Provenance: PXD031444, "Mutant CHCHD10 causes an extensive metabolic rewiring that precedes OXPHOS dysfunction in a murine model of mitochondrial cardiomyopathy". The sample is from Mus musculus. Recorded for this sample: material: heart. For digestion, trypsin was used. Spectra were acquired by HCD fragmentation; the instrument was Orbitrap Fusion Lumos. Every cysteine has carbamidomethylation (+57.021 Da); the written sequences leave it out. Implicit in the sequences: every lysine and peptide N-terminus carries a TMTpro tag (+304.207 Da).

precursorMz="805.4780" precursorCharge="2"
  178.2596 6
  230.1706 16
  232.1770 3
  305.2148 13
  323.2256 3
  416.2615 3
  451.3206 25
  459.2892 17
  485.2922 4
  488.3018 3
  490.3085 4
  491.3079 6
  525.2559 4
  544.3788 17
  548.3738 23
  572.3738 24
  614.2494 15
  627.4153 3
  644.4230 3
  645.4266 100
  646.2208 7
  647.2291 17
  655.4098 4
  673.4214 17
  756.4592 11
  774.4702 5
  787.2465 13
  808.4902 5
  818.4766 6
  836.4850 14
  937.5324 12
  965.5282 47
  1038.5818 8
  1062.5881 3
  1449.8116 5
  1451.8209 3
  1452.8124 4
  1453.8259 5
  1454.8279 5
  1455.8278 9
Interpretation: PGITYEPPK
Assignment confidence: 99%
Modified residues: only the fixed ones
Monoisotopic mass: 1608.9372 Da
Error: +2.6 ppm
Matched intensity: 72%
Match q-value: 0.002
Protein: Myosin-binding protein C, cardiac-type (Mybpc3, O70468)
Protein positions: 1159-1167
Neutral mass: 1608.941 Da
Order taken from the database: P1-G2
Explained peaks: 305.2148 = cleaved tag, 451.3206 = y1, 459.2892 = b2, 544.3788 = a3, 548.3738 = y2, 572.3738 = b3, 627.4153 = y3-H2O, 645.4266 = y3, 655.4098 = b4-H2O, 673.4214 = b4, 756.4592 = y4-H2O, 774.4702 = y4, 808.4902 = a5, 818.4766 = b5-H2O, 836.4850 = b5, 937.5324 = y5, 965.5282 = b6, 1038.5818 = y6, 1062.5881 = b7